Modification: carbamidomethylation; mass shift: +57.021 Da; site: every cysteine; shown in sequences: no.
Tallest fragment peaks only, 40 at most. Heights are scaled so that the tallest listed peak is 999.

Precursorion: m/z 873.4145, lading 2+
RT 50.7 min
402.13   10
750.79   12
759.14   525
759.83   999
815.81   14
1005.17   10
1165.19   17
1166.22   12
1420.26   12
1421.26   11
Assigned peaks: -
Assignment: IFDDVAEQCHEAALK
Conf.: 55%
Could also be: another sequence or form (prob. 45%)
Measured neutral mass: 1744.814 Da

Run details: Proteolysis: trypsin. Fragmentation was carried out by CID. Fragment m/z values are accurate only to about 0.5.